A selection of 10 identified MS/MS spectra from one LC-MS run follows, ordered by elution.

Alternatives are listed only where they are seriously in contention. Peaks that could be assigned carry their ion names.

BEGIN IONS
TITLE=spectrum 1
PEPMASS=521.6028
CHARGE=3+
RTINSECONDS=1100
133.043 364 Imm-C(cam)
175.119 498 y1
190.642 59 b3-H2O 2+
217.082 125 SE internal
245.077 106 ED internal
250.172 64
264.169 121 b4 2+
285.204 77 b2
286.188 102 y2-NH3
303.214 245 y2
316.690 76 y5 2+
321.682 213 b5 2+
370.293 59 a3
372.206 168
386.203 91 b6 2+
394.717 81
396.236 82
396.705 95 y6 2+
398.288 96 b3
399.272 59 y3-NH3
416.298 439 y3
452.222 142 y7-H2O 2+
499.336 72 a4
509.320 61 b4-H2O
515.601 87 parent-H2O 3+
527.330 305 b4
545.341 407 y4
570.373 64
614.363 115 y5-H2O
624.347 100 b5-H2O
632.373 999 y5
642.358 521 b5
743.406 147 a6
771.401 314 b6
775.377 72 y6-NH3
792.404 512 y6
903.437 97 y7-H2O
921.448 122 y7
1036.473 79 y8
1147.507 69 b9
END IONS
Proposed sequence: RKLEDEC[Carbamidomethyl]SELKR
Confidence in the match: 99%

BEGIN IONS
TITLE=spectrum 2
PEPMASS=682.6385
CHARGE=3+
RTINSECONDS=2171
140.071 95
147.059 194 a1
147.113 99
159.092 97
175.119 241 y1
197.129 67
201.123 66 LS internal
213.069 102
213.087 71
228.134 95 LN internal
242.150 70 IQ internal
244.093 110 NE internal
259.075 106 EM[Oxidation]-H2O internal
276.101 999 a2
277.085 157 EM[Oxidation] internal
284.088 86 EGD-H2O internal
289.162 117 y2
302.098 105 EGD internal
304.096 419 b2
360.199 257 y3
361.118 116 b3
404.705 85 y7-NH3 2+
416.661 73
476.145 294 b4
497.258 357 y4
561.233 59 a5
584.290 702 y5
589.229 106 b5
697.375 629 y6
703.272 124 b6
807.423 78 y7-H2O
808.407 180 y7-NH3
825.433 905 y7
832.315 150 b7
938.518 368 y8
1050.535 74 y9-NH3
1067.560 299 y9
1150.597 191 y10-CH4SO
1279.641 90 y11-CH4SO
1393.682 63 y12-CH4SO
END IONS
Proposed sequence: [Carbamyl]-MEGDLNEM[Oxidation]EIQLSHANR
Confidence in the match: 99%

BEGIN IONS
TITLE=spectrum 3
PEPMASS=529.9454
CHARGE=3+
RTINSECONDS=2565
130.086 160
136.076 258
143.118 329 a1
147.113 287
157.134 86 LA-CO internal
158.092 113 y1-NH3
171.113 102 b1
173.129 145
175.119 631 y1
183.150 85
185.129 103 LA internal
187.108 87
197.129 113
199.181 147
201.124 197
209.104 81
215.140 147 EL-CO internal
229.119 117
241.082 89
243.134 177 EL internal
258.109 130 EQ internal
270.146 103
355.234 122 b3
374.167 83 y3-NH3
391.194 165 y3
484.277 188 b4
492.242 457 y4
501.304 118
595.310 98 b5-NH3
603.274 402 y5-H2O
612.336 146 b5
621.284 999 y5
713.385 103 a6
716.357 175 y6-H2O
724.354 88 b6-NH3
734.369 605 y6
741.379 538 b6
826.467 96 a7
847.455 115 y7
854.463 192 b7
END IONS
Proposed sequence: [Acetyl]-KLAEQELIETSER
Confidence in the match: 99%

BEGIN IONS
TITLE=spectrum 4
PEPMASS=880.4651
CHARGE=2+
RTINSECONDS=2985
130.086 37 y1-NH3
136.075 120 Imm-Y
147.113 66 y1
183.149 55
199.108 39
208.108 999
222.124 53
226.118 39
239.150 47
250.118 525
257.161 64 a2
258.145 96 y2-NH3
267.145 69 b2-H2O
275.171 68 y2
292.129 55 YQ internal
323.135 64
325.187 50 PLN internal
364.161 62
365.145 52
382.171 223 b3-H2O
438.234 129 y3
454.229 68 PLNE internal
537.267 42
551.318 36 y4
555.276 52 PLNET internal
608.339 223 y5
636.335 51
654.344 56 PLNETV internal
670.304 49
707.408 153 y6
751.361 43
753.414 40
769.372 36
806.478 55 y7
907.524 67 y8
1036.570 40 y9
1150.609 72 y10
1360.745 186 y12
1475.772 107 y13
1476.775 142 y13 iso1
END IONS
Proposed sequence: [Acetyl]-NKDPLNETVVGLYQK
Confidence in the match: 99%

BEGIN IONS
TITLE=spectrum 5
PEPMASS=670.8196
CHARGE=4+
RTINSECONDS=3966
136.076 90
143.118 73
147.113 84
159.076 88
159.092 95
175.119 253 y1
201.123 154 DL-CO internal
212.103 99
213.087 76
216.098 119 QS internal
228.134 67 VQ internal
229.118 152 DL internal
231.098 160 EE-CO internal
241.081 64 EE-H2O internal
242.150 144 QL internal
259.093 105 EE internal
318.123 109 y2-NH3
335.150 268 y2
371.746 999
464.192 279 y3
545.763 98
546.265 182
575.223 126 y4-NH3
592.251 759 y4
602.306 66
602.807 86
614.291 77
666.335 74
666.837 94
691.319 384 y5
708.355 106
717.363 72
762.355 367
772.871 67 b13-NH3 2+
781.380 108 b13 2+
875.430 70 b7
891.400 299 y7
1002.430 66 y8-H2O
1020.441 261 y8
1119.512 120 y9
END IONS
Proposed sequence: [Carbamyl]-KKMESDLTQLQSEVEEAVQEC[Carbamidomethyl]R
Confidence in the match: 90%

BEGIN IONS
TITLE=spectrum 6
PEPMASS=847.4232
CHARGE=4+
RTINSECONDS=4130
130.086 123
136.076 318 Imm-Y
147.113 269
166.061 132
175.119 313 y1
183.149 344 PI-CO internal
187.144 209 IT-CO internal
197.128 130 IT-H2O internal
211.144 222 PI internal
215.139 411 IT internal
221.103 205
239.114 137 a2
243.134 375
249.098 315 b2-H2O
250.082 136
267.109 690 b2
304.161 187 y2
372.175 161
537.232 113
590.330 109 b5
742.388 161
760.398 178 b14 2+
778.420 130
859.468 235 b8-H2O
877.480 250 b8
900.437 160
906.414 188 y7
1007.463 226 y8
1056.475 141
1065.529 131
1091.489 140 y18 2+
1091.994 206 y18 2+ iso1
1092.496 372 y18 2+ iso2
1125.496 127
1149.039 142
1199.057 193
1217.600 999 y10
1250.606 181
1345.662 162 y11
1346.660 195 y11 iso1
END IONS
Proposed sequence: EHPILSTVITIADEYDDKQPLTSKEEEER as its M+1 isotope
Confidence in the match: 90%

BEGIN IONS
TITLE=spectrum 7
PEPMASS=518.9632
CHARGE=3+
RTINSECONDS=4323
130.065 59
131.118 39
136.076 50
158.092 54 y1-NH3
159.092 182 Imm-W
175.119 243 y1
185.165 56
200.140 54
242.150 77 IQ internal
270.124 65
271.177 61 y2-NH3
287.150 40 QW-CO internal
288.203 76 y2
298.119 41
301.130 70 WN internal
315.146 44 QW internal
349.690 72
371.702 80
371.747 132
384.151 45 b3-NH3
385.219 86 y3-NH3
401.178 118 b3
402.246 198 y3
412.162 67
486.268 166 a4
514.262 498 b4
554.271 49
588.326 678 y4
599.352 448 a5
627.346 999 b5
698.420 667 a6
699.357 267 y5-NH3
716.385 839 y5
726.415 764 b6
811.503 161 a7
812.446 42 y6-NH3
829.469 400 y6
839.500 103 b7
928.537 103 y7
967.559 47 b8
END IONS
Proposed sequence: [Acetyl]-RDSLLVIQWNIR
Confidence in the match: 99%

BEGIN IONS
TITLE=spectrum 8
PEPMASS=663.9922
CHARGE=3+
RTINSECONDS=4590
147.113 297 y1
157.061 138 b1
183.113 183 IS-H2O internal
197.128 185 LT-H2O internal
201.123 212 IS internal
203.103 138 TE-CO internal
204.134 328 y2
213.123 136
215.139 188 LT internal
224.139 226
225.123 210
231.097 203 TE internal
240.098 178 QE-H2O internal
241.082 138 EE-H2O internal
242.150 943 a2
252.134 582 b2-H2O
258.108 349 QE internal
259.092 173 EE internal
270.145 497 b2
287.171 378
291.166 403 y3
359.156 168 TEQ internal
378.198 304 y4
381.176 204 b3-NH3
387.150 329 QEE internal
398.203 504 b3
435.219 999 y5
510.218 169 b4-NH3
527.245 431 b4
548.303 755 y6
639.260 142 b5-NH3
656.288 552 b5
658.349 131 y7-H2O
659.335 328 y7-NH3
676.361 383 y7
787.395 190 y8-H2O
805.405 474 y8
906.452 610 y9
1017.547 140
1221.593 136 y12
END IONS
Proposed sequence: [Acetyl]-NLQEEISDLTEQLGSSGK
Confidence in the match: 99%

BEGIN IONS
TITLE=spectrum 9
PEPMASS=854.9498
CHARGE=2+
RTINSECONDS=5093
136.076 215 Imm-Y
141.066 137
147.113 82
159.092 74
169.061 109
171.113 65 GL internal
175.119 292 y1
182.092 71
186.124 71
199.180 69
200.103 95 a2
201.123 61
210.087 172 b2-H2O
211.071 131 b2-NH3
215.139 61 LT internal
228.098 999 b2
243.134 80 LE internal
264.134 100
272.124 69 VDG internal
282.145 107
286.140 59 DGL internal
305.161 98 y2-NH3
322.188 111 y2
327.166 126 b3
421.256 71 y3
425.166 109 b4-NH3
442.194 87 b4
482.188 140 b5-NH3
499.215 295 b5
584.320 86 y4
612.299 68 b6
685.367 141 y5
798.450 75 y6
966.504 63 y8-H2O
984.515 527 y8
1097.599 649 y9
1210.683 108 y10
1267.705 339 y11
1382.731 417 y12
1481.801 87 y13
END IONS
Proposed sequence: [Acetyl]-ANVDGLLEGLTYVFR
Confidence in the match: 99%

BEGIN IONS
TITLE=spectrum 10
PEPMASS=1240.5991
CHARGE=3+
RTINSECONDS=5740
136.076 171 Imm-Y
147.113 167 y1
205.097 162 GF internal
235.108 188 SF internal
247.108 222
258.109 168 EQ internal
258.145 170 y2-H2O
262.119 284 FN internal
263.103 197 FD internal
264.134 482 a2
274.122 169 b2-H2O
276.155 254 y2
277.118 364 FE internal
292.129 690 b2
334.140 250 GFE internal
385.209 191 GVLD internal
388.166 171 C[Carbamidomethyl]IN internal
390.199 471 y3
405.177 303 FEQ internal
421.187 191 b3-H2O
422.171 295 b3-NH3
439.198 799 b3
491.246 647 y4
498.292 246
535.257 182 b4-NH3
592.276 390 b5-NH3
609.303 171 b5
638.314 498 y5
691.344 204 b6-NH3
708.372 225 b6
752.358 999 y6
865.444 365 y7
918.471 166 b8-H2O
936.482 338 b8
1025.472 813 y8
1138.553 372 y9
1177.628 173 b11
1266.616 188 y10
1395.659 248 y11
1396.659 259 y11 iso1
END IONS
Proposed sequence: QYFIGVLDIAGFEIFDFNSFEQLC[Carbamidomethyl]INFTNEK as its M+1 isotope
Confidence in the match: 90%

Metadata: In terms of species, the sample is from Homo sapiens. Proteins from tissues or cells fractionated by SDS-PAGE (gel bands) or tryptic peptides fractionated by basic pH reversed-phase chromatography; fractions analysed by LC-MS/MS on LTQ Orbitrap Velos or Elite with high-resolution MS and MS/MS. The sample: clinical group: histologically normal; time: fetal; material: heart; extract: SDS-PAGE gel protein fractionation; method: gel fractionation, LTQ Orbitrap Velos; fraction: 06. Protein cleavage by trypsin. Fragmentation used: HCD.